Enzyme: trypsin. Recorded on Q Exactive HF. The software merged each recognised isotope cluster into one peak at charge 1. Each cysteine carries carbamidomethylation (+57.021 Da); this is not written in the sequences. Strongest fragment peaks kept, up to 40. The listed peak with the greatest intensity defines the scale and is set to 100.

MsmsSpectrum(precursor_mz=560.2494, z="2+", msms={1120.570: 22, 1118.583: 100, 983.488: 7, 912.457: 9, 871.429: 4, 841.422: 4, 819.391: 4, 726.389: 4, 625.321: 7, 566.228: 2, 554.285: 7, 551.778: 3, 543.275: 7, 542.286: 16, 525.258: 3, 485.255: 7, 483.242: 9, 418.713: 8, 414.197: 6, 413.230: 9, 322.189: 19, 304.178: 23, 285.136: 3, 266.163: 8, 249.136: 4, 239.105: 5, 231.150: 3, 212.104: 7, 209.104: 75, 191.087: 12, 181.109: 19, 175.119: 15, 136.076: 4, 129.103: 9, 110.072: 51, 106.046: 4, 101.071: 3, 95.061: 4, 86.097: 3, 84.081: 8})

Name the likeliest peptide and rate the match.
(pyro)-QGDPNAAGNHR
Probability: 0.99
Other contenders: none found

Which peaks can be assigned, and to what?
101.071	immonium Q
110.072	immonium H
175.119	y1
418.713	y8²⁺
483.242	y4
554.285	y5
566.228	b6
625.321	y6
819.391	y8-NH3